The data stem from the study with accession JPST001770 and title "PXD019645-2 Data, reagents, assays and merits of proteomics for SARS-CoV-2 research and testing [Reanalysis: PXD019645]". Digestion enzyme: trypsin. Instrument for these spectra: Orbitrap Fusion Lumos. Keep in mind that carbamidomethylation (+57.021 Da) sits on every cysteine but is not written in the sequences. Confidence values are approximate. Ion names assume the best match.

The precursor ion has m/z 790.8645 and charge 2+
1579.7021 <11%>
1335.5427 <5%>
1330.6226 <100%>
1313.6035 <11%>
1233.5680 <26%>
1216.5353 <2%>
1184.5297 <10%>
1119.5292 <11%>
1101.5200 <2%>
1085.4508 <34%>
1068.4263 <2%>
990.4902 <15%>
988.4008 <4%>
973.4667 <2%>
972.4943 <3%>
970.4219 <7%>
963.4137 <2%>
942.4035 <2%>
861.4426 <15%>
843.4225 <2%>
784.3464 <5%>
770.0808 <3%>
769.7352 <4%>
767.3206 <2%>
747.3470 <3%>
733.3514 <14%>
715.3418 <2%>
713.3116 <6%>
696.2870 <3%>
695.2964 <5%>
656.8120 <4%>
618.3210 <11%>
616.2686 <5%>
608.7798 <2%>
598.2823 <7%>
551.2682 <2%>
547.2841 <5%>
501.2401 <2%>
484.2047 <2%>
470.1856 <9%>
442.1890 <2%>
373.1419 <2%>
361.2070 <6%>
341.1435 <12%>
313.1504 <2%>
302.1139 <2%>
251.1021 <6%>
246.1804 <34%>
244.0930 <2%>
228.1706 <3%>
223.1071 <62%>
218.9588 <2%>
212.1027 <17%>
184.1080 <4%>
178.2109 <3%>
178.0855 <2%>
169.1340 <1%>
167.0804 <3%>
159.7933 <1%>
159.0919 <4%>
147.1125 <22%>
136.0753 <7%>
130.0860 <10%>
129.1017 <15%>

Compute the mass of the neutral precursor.
1579.714 Da, where the mass equals 2 times (m/z − 1.00728).

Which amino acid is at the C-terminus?
K (lysine).

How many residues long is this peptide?
A total of 13 residues.

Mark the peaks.
129.1017 -> y1-H2O, 130.0860 -> y1-NH3, 136.0753 -> Y immonium, 147.1125 -> y1, 159.0919 -> W immonium, 184.1080 -> PN-CO internal, 212.1027 -> PN internal, 223.1071 -> a2, 228.1706 -> y2-H2O, 244.0930 -> NE internal, 246.1804 -> y2, 251.1021 -> b2, 302.1139 -> WD internal, 341.1435 -> PNE internal, 361.2070 -> y3, 470.1856 -> PNEE internal, 501.2401 -> KDAW internal, 547.2841 -> y4, 551.2682 -> y9-H2O^2+, 598.2823 -> PNEEK internal, 608.7798 -> y10-NH3^2+, 618.3210 -> y5, 656.8120 -> y11-H2O^2+, 713.3116 -> PNEEKD internal, 715.3418 -> y6-H2O, 733.3514 -> y6, 747.3470 -> y12^2+, 861.4426 -> y7, 973.4667 -> y8-NH3, 990.4902 -> y8, 1101.5200 -> y9-H2O, 1119.5292 -> y9, 1216.5353 -> y10-NH3, 1233.5680 -> y10, 1313.6035 -> y11-NH3, 1330.6226 -> y11, 1335.5427 -> b11

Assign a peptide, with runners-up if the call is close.
SYPNEEKDAWDVK (confident)